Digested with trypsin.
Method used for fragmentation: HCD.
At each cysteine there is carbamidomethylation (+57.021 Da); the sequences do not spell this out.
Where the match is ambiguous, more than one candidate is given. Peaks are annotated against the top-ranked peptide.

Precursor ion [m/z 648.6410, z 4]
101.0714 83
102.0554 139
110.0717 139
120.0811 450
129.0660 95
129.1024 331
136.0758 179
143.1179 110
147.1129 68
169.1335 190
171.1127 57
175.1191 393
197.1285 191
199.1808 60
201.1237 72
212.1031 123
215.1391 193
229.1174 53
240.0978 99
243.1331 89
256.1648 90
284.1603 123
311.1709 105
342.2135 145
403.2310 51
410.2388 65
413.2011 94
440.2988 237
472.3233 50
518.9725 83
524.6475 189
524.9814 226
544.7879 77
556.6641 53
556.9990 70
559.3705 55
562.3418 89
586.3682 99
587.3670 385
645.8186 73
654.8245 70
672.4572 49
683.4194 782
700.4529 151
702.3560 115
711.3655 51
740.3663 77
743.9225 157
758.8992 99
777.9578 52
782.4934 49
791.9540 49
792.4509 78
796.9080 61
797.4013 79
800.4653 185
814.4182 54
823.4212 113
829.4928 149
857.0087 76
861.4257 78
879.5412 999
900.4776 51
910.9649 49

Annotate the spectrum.
879.5412	y8
683.4194	y6
120.0811	b2-NH3 2+
175.1191	y1
587.3670	b5
440.2988	b4
215.1391	int. IE-CO
197.1285	int. PV
169.1335	int. PV-CO
800.4653	b14 2+
743.9225	b13 2+
700.4529	b6
829.4928	b7
342.2135	y6 2+
102.0554	Imm-E
212.1031	int. PN
143.1179	int. VA-CO
311.1709	int. VPN
586.3682	y5
243.1331	int. IE
101.0714	Imm-Q
792.4509	b14-NH3 2+ isotope
857.0087	b15 2+
410.2388	int. VPNV
171.1127	int. VA
559.3705	a5
472.3233	y4
782.4934	y7
791.9540	b14-NH3 2+
672.4572	a6

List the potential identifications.
1) RVAIFIEKTKDGQILPVPNVVVR 99%

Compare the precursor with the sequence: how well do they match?
The mass error is +1.0 ppm, as the calculated m/z is 648.6403.

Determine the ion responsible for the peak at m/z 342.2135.
Peak at m/z 342.2135, assigned y6 2+: the last 6 residues (PNVVVR), charge 2+.